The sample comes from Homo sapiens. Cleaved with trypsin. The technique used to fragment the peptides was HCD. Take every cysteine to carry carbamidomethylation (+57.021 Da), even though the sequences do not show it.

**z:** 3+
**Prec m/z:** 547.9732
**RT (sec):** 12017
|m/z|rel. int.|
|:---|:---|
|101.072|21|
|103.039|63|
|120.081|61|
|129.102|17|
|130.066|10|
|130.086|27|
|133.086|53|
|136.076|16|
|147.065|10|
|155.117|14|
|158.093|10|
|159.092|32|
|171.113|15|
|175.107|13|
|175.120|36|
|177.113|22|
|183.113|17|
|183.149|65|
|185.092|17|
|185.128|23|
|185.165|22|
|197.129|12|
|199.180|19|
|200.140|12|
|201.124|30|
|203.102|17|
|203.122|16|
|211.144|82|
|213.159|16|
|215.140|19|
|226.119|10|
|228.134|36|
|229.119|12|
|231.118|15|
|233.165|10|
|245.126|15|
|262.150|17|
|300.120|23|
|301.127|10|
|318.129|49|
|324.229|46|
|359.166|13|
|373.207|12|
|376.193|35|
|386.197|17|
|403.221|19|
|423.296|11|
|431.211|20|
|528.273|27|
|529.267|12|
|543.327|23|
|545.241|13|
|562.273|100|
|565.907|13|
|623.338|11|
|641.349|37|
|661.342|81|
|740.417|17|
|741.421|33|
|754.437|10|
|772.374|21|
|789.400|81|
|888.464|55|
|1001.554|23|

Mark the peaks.
175.120  y1
262.150  y2
376.193  y3
562.273  y4
661.342  y5
789.400  y6
888.464  y7
1001.554  y8
203.102  b2
318.129  b3
431.211  b4
641.349  b6
754.437  b7
158.093  y1-NH3
245.126  y2-NH3
359.166  y3-NH3
545.241  y4-NH3
772.374  y6-NH3
386.197  y6-H2O++
185.092  b2-H2O
300.120  b3-H2O
623.338  b6-H2O
175.107  a2
403.221  a4
183.149  int. IP-CO
185.165  int. IV-CO
200.140  int. VQ-CO
201.124  int. DI-CO
211.144  int. IP
213.159  int. IV
228.134  int. VQ
229.119  int. DI
301.127  int. WN
324.229  int. IPI
423.296  int. PIIV
101.072  Imm-Q
159.092  Imm-W

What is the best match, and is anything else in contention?
1. TTDIPIIVQVWNSR 99%

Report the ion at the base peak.
The peak at m/z 562.273 is the ion y4, which here means the last 4 residues (WNSR), charge 1+.